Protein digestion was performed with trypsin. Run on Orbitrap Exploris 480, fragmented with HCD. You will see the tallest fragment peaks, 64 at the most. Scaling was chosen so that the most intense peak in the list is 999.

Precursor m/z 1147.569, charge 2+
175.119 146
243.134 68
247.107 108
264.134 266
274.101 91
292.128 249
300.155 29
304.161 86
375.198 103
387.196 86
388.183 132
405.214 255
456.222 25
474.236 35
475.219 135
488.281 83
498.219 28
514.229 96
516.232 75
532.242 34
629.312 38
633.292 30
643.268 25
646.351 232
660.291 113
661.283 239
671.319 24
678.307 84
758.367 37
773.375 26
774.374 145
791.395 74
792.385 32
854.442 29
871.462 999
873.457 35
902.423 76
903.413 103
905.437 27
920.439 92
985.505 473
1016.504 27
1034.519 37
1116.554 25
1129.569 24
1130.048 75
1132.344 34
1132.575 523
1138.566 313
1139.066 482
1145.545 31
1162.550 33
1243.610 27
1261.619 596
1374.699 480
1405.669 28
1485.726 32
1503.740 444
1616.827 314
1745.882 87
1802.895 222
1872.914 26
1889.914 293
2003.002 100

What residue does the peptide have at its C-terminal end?
R, that is, arginine.

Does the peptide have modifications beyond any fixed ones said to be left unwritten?
No modification to report.

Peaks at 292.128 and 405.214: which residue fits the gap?
A gap of 113.086 fits leucine or isoleucine (L/I), residue mass 113.084.

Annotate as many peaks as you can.
871.46 = y8; 1261.62 = y11; 1132.58 = y10; 1139.07 = prec-NH3++; 1374.70 = y12; 985.51 = y9; 1503.74 = y13; 1616.83 = y14; 1138.57 = prec-H2O++; 1889.91 = y17; 264.13 = a2; 405.21 = b3; 292.13 = b2; 661.28 = b6-NH3; 646.35 = y6; 1802.90 = y16; 175.12 = y1; 774.37 = b7-NH3; 475.22 = b4-NH3; 388.18 = b3-NH3; 660.29 = b6-H2O; 375.20 = y3; 903.41 = b8-NH3; 2003.00 = y18; 920.44 = b8; 274.10 = int SGE; 1745.88 = y15; 304.16 = y2; 678.31 = b6; 488.28 = y4; 902.42 = b8-H2O; 791.40 = b7; 243.13 = int EL; 474.24 = b4-H2O; 532.24 = b5-NH3; 1162.55 = b10; 1485.73 = y13-H2O; 1145.55 = b10-NH3; 300.16 = int GEL; 854.44 = y8-NH3; 1405.67 = b12-H2O; 1243.61 = y11-H2O; 773.38 = b7-H2O; 1872.91 = y17-NH3

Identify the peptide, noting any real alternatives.
QYLSGELELEFNPQGTLAER
Chance of being right: 99%

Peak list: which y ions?
y1, y2, y3, y4, y6, y8, y9, y10, y11, y12, y13, y14, y15, y16, y17 and y18.

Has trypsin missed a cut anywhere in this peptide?
It has none.